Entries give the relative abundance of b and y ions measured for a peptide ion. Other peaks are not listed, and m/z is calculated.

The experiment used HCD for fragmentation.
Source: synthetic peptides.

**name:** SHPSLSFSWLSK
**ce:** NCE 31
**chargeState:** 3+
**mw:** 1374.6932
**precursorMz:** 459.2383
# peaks
{147.113, 37} y1
{225.098, 100} b2
{234.145, 64} y2
{305.153, 5} b6²⁺
{347.229, 44} y3
{409.183, 27} b4
{522.267, 19} b5
{533.308, 43} y4
{609.299, 25} b6
{620.340, 82} y5
{767.409, 29} y6
{854.441, 7} y7
$$$$

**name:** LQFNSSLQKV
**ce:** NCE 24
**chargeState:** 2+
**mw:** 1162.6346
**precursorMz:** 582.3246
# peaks
{118.086, 2} y1
{242.150, 100} b2
{246.181, 35} y2
{374.240, 6} y3
{388.219, 1} y7²⁺
{389.218, 9} b3
{461.753, 3} y8²⁺
{487.324, 3} y4
{503.261, 3} b4
{523.785, 6} b9²⁺
{525.783, 13} y9²⁺
{590.293, 2} b5
{661.388, 6} y6
{677.325, 3} b6
{775.431, 11} y7
{790.409, 2} b7
{922.499, 68} y8
{1050.558, 2} y9
$$$$

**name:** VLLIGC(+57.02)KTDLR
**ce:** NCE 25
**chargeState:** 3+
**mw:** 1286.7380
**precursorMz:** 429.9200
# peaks
{175.119, 2} y1
{213.160, 25} b2
{288.203, 42} y2
{316.690, 1} y5²⁺
{326.244, 3} b3
{396.705, 3} y6²⁺
{403.230, 2} y3
{425.216, 25} y7²⁺
{481.758, 33} y8²⁺
{504.278, 4} y4
{538.300, 100} y9²⁺
{594.842, 39} y10²⁺
{632.373, 4} y5
{792.403, 2} y6
{849.425, 17} y7
{962.509, 2} y8
$$$$

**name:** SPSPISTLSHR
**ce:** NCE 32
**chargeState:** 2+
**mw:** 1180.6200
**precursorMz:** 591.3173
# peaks
{175.119, 31} y1
{185.092, 69} b2
{272.124, 24} b3
{312.178, 6} y2
{350.690, 2} y6²⁺
{369.177, 17} b4
{399.210, 13} y3
{407.233, 7} y7²⁺
{455.759, 82} y8²⁺
{482.261, 5} b5
{499.275, 31} y9²⁺
{512.294, 12} y4
{547.801, 13} y10²⁺
{569.293, 3} b6
{613.342, 19} y5
{700.374, 100} y6
{813.458, 27} y7
{910.510, 93} y8
{997.543, 49} y9
{1007.516, 4} b10
$$$$

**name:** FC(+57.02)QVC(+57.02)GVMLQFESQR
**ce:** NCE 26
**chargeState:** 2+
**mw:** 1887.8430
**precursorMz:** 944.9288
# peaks
{175.119, 8} y1
{303.178, 7} y2
{308.106, 42} b2
{390.210, 25} y3
{436.165, 66} b3
{519.252, 23} y4
{535.233, 40} b4
{666.321, 41} y5
{677.816, 3} y11²⁺
{695.264, 9} b5
{752.285, 10} b6
{791.379, 8} y13²⁺
{794.379, 47} y6
{851.354, 22} b7
{871.395, 6} y14²⁺
{907.463, 47} y7
{982.394, 13} b8
{1038.504, 96} y8
{1095.478, 12} b9
{1137.572, 15} y9
{1194.594, 68} y10
{1223.537, 5} b10
{1354.624, 100} y11
{1370.605, 4} b11
{1453.693, 35} y12
{1581.751, 11} y13
$$$$

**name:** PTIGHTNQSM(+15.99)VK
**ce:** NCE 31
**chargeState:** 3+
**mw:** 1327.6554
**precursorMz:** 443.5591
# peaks
{147.113, 37} y1
{199.108, 37} b2
{246.181, 20} y2
{253.640, 28} b5²⁺
{304.164, 9} b6²⁺
{312.192, 2} b3
{361.185, 10} b7²⁺
{361.679, 5} y6²⁺
{369.213, 7} b4
{393.217, 8} y3
{412.203, 4} y7²⁺
{425.214, 10} b8²⁺
{468.730, 23} b9²⁺
{480.249, 29} y4
{480.732, 47} y8²⁺
{506.272, 18} b5
{509.243, 76} y9²⁺
{542.248, 3} b10²⁺
{565.785, 54} y10²⁺
{608.307, 31} y5
{616.309, 100} y11²⁺
{721.363, 3} b7
{722.350, 33} y6
{823.398, 41} y7
{849.421, 2} b8
{936.453, 4} b9
{960.457, 3} y8
{1017.478, 18} y9
{1083.489, 1} b10
$$$$

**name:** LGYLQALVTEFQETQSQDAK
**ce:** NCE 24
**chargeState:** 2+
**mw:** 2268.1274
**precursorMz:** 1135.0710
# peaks
{147.113, 3} y1
{218.150, 9} y2
{333.177, 16} y3
{334.176, 32} b3
{447.260, 12} b4
{461.235, 7} y4
{548.267, 25} y5
{575.319, 21} b5
{646.356, 40} b6
{676.326, 10} y6
{759.440, 41} b7
{777.374, 22} y7
{858.508, 49} b8
{906.416, 23} y8
{911.945, 7} y16²⁺
{959.556, 11} b9
{968.487, 5} y17²⁺
{1034.475, 22} y9
{1088.599, 10} b10
{1181.543, 38} y10
{1235.667, 6} b11
{1310.586, 24} y11
{1363.726, 4} b12
{1411.634, 100} y12
{1510.702, 50} y13
{1623.786, 24} y14
{1694.823, 16} y15
{1822.882, 4} y16
$$$$

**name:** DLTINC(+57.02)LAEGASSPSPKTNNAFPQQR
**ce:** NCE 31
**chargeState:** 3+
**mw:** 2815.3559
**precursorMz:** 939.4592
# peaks
{175.119, 19} y1
{229.118, 71} b2
{303.178, 8} y2
{330.166, 100} b3
{431.236, 4} y3
{443.250, 8} b4
{528.289, 98} y4
{557.293, 9} b5
{650.841, 35} y11²⁺
{675.357, 27} y5
{694.357, 6} y12²⁺
{717.324, 9} b6
{742.884, 40} y13²⁺
{746.394, 12} y6
{786.400, 23} y14²⁺
{829.916, 25} y15²⁺
{830.408, 30} b7
{860.437, 10} y7
{865.434, 18} y16²⁺
{893.945, 77} y17²⁺
{958.466, 65} y18²⁺
{974.480, 17} y8
{993.985, 88} y19²⁺
{1050.527, 43} y20²⁺
{1075.528, 25} y9
{1130.542, 35} y21²⁺
{1187.564, 85} y22²⁺
{1193.571, 7} b23²⁺
{1203.623, 3} y10
{1244.106, 14} y23²⁺
{1245.578, 4} b12
{1294.630, 9} y24²⁺
{1300.676, 27} y11
{1387.708, 7} y12
{1484.760, 33} y13
{1571.792, 8} y14
{1658.824, 7} y15
{1729.862, 3} y16
{1786.883, 3} y17
$$$$

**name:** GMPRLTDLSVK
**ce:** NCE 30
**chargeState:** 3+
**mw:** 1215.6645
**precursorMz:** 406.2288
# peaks
{147.113, 26} y1
{189.069, 8} b2
{246.181, 8} y2
{333.213, 8} y3
{446.297, 15} y4
{466.282, 2} y8²⁺
{514.809, 100} y9²⁺
{561.324, 3} y5
{662.372, 1} y6
{775.456, 2} y7
$$$$

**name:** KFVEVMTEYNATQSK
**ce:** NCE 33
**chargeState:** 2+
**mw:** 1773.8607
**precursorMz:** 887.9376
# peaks
{147.113, 17} y1
{234.145, 55} y2
{276.171, 38} b2
{362.203, 31} y3
{375.239, 50} b3
{463.251, 58} y4
{504.282, 32} b4
{534.288, 34} y5
{603.350, 42} b5
{621.297, 5} b10²⁺
{648.331, 45} y6
{656.816, 3} b11²⁺
{707.340, 5} b12²⁺
{734.391, 30} b6
{811.394, 47} y7
{835.438, 11} b7
{940.437, 33} y8
{964.481, 18} b8
{1041.485, 70} y9
{1127.544, 9} b9
{1172.525, 100} y10
{1241.587, 8} b10
{1271.594, 47} y11
{1312.624, 10} b11
{1400.636, 45} y12
{1413.672, 5} b12
{1499.705, 43} y13
{1541.730, 3} b13
{1628.762, 3} b14
$$$$

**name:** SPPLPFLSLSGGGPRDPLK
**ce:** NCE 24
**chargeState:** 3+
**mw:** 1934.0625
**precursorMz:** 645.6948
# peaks
{147.113, 3} y1
{185.092, 23} b2
{282.145, 9} b3
{357.250, 12} y3
{395.229, 15} b4
{592.325, 2} y12²⁺
{639.350, 1} b6
{648.867, 1} y13²⁺
{722.401, 2} y14²⁺
{752.434, 1} b7
{770.928, 61} y15²⁺
{789.917, 7} b16²⁺
{827.470, 8} y16²⁺
{839.466, 1} b8
{839.473, 1} y8
{875.996, 100} y17²⁺
{894.986, 1} b18²⁺
{896.495, 1} y9
{983.527, 1} y10
$$$$

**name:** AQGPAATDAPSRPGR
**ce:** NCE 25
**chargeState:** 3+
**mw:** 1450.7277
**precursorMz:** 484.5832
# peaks
{175.119, 1} y1
{200.103, 14} b2
{257.124, 3} b3
{329.193, 1} y3
{335.193, 1} y6²⁺
{370.712, 8} y7²⁺
{428.225, 1} y8²⁺
{478.749, 8} y9²⁺
{496.251, 1} b6
{514.268, 7} y10²⁺
{549.786, 6} y11²⁺
{562.278, 1} b12²⁺
{597.299, 1} b7
{598.313, 18} y12²⁺
{626.823, 100} y13²⁺
{690.853, 1} y14²⁺
{740.416, 2} y7
{855.443, 1} y8
$$$$

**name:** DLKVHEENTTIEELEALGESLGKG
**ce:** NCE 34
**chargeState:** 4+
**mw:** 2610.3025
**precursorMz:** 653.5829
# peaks
{204.134, 11} y2
{229.118, 9} b2
{261.156, 30} y3
{357.213, 2} b3
{374.240, 11} y4
{380.714, 6} y8²⁺
{389.860, 1} b10³⁺
{416.232, 2} y9²⁺
{456.282, 4} b4
{461.272, 19} y5
{470.568, 2} b12³⁺
{513.583, 5} b13³⁺
{533.762, 4} b9²⁺
{551.277, 4} b14³⁺
{584.286, 21} b10²⁺
{590.314, 12} y6
{593.341, 5} b5
{594.292, 1} b15³⁺
{640.828, 23} b11²⁺
{647.336, 100} y7
{705.349, 48} b12²⁺
{722.383, 6} b6
{752.373, 3} y21³⁺
{760.420, 24} y8
{769.870, 93} b13²⁺
{803.399, 2} b22³⁺
{826.412, 20} b14²⁺
{831.457, 21} y9
{851.426, 2} b7
{890.934, 17} b15²⁺
{926.452, 11} b16²⁺
{960.500, 11} y10
{1011.505, 5} b18²⁺
{1066.516, 2} b9
{1073.584, 1} y11
{1167.564, 4} b10
{1280.648, 3} b11
$$$$

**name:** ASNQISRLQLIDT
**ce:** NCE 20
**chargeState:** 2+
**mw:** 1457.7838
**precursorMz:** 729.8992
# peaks
{120.066, 2} y1
{159.076, 1} b2
{235.092, 14} y2
{273.119, 1} b3
{348.177, 12} y3
{401.178, 7} b4
{435.743, 1} b8²⁺
{461.261, 11} y4
{499.773, 22} b9²⁺
{514.262, 8} b5
{556.315, 100} b10²⁺
{589.319, 6} y5
{601.294, 1} b6
{612.857, 55} b11²⁺
{650.865, 1} y11²⁺
{670.370, 32} b12²⁺
{702.403, 2} y6
{757.395, 7} b7
{858.504, 2} y7
{870.479, 11} b8
{945.536, 11} y8
{998.538, 26} b9
{1058.620, 4} y9
{1111.622, 31} b10
{1186.679, 1} y10
{1224.706, 11} b11
{1300.722, 1} y11
{1339.733, 1} b12
$$$$